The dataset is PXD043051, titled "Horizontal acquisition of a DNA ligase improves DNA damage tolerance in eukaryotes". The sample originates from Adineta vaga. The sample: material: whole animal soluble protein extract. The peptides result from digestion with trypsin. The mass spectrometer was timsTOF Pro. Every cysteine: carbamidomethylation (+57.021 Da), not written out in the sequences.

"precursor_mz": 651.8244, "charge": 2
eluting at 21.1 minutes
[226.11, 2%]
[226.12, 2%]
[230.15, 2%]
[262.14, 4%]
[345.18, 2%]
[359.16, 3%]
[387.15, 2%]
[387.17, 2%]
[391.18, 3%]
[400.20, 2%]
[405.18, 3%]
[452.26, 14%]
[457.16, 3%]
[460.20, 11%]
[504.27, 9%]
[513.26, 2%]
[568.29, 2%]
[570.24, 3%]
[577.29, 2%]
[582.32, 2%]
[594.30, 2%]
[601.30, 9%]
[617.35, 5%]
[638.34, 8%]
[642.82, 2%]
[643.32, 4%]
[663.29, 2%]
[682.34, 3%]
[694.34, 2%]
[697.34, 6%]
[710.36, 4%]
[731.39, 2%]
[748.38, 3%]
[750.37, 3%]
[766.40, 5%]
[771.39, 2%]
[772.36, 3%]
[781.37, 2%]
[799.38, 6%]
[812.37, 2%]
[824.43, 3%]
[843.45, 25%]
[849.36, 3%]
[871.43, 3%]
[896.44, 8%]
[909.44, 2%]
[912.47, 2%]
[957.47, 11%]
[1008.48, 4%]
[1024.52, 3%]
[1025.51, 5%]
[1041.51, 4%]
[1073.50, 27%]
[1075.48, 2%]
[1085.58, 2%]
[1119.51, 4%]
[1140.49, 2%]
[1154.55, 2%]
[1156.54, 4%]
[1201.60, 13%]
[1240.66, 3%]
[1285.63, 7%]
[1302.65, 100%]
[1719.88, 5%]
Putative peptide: TKDDPEILEDK, 0.99
Modifications: none | Molecular formula: C55H91N13O23 | Error: -0.6 ppm | Intensity explained: 64% | From protein: NADP-dependent oxidoreductase domain-containing protein (XAT740_LOCUS54158, A0A816ECU9) | Protein positions: 221-231 | Measured neutral mass: 1301.634 Da
Explained peaks:
[226.11, 2%] "?"
[226.12, 2%] "?"
[230.15, 2%] "b(2)"
[262.14, 4%] "y(2)"
[345.18, 2%] "b(3)"
[359.16, 3%] "int(KDD)"
[387.15, 2%] "?"
[387.17, 2%] "?"
[391.18, 3%] "y(3)"
[400.20, 2%] "?"
[405.18, 3%] "?"
[452.26, 14%] "?"
[457.16, 3%] "int(DDPE)"
[460.20, 11%] "b(4)"
[504.27, 9%] "y(4)"
[513.26, 2%] "?"
[568.29, 2%] "?"
[570.24, 3%] "?"
[577.29, 2%] "?"
[582.32, 2%] "int(PEILE)"
[594.30, 2%] "?"
[601.30, 9%] "y(10)^2+"
[617.35, 5%] "y(5)"
[638.34, 8%] "?"
[642.82, 2%] "precursor-H2O^2+"
[643.32, 4%] "precursor-NH3^2+"
[663.29, 2%] "?"
[682.34, 3%] "?"
[694.34, 2%] "?"
[697.34, 6%] "int(PEILED)"
[710.36, 4%] "?"
[731.39, 2%] "?"
[748.38, 3%] "?"
[750.37, 3%] "?"
[766.40, 5%] "?"
[771.39, 2%] "a(7)"
[772.36, 3%] "?"
[781.37, 2%] "b(7)-H2O"
[799.38, 6%] "b(7)"
[812.37, 2%] "?"
[824.43, 3%] "?"
[843.45, 25%] "y(7)"
[849.36, 3%] "?"
[871.43, 3%] "?"
[896.44, 8%] "?"
[909.44, 2%] "?"
[912.47, 2%] "b(8)"
[957.47, 11%] "?"
[1008.48, 4%] "?"
[1024.52, 3%] "?"
[1025.51, 5%] "?"
[1041.51, 4%] "b(9)"
[1073.50, 27%] "y(9)"
[1075.48, 2%] "?"
[1085.58, 2%] "?"
[1119.51, 4%] "?"
[1140.49, 2%] "?"
[1154.55, 2%] "?"
[1156.54, 4%] "b(10)"
[1201.60, 13%] "y(10)"
[1240.66, 3%] "?"
[1285.63, 7%] "?"
[1302.65, 100%] "precursor"
[1719.88, 5%] "?"
Probably mixed in: HVYSVGEVKPEHQGVYK, 3+, precursor 652.67. Ions: 400.20 = b(3), 731.39 = y(6), 772.36 = b(7), 871.43 = b(8), 1085.58 = y(9), 1719.88 = y(15)